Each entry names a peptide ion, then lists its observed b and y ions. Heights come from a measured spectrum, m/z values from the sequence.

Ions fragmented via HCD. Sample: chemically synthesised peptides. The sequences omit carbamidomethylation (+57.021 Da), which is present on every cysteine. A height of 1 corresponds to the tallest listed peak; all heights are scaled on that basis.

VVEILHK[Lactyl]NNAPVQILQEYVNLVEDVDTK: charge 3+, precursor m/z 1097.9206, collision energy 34
[147.113,0.142] = y1 | [199.144,0.094] = b2 | [248.160,0.278] = y2 | [328.187,0.113] = b3 | [363.187,0.176] = y3 |
[441.271,0.051] = b4 | [462.256,0.154] = y4 | [560.311,0.068] = b9(2+) | [577.283,0.180] = y5 | [595.830,0.278] = b10(2+) |
[644.356,0.064] = b11(2+) | [691.414,0.173] = b6 | [706.325,0.321] = y6 | [757.920,0.058] = b13(2+) | [805.394,0.218] = y7 |
[814.462,0.104] = b14(2+) | [891.530,0.144] = b7 | [918.478,0.148] = y8 | [1005.573,0.107] = b8 | [1032.521,0.385] = y9 |
[1119.616,0.253] = b9 | [1131.589,0.204] = y10 | [1190.653,1.000] = b10 | [1294.652,0.278] = y11 | [1386.774,0.186] = b12 |
[1423.695,0.183] = y12 | [1514.833,0.126] = b13 | [1551.754,0.115] = y13 | [1627.917,0.101] = b14 | [1664.838,0.092] = y14

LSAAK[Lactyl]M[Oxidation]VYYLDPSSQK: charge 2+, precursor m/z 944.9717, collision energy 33
[147.113,0.026] = y1 | [201.123,0.112] = b2 | [272.160,0.078] = b3 | [275.171,0.027] = y2 | [343.198,0.105] = b4 |
[362.203,0.090] = y3 | [449.235,0.055] = y4 | [543.314,0.037] = b5 | [546.288,1.000] = y5 | [661.315,0.147] = y6 |
[672.331,0.019] = b11(2+) | [690.349,0.021] = b6 | [773.877,0.012] = y12(2+) | [774.399,0.100] = y7 | [789.417,0.031] = b7 |
[937.463,0.223] = y8 | [952.481,0.011] = b8 | [1100.526,0.332] = y9 | [1115.544,0.009] = b9 | [1199.594,0.182] = y10 |
[1346.630,0.100] = y11 | [1546.746,0.027] = y12 | [1688.820,0.022] = y14 | [1775.852,0.017] = y15

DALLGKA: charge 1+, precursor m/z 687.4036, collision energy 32
[187.071,0.260] = b2 | [218.150,0.230] = y2 | [275.171,0.500] = y3 | [300.155,1.000] = b3 | [388.255,0.310] = y4 |
[413.239,0.110] = b4 | [470.261,0.080] = b5 | [501.340,0.080] = y5 | [572.377,0.060] = y6 | [598.356,0.020] = b6

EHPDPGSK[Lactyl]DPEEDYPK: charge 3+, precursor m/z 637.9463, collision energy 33
[147.113,0.240] = y1 | [240.098,0.059] = b4(2+) | [244.166,0.385] = y2 | [267.109,0.340] = b2 | [407.229,0.231] = y3 |
[439.201,0.647] = y7(2+) | [479.188,0.284] = b4 | [522.256,0.074] = y4 | [633.263,0.131] = b6 | [651.298,0.175] = y5 |
[717.325,0.046] = y12(2+) | [720.295,0.189] = b7 | [780.341,0.179] = y6 | [877.394,1.000] = y7 | [920.411,0.100] = b8 |
[992.421,0.259] = y8 | [1035.438,0.153] = b9

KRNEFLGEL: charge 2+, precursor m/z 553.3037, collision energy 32
[132.102,0.755] = y1 | [261.145,0.064] = y2 | [264.648,0.032] = b4(2+) | [285.203,0.074] = b2 | [318.166,0.149] = y3 |
[338.182,0.213] = b5(2+) | [394.724,0.362] = b6(2+) | [399.246,0.064] = b3 | [423.235,0.245] = b7(2+) | [487.756,1.000] = b8(2+) |
[528.289,0.436] = b4 | [578.318,0.011] = y5 | [675.357,0.766] = b5 | [788.441,0.915] = b6 | [845.463,0.862] = b7 |
[974.505,0.638] = b8 | [977.505,0.064] = y8

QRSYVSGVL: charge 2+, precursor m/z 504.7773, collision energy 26
[132.102,0.260] = y1 | [231.170,0.050] = y2 | [375.224,0.030] = y4 | [389.696,0.170] = b7(2+) | [439.230,0.090] = b8(2+) |
[535.262,0.030] = b4 | [634.331,0.150] = b5 | [721.363,0.110] = b6 | [778.384,1.000] = b7 | [877.453,0.540] = b8

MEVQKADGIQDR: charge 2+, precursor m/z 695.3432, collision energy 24
[175.119,0.230] = y1 | [261.090,0.500] = b2 | [360.159,0.290] = b3 | [418.204,0.120] = y3 | [451.738,0.050] = y8(2+) |
[488.217,0.310] = b4 | [515.767,0.240] = y9(2+) | [565.302,1.000] = y10(2+) | [588.310,0.580] = y5 | [616.312,0.170] = b5 |
[629.823,0.200] = y11(2+) | [687.349,0.500] = b6 | [703.337,0.430] = y6 | [774.374,0.940] = y7 | [802.376,0.340] = b7 |
[902.469,0.600] = y8 | [972.482,0.030] = b9 | [1030.528,0.260] = y9 | [1129.596,0.110] = y10 | [1215.567,0.150] = b11

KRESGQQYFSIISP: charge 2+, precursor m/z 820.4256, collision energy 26
[116.071,0.190] = y1 | [203.103,0.370] = y2 | [285.203,0.010] = b2 | [316.187,0.040] = y3 | [489.244,0.030] = b8(2+) |
[562.778,0.080] = b9(2+) | [606.294,0.330] = b10(2+) | [662.836,0.780] = b11(2+) | [686.358,0.030] = b6 | [719.378,0.950] = b12(2+) |
[762.894,1.000] = b13(2+) | [814.417,0.060] = b7 | [977.480,0.060] = b8 | [1124.548,0.060] = b9 | [1211.580,0.040] = b10 |
[1324.664,0.090] = b11 | [1437.749,0.060] = b12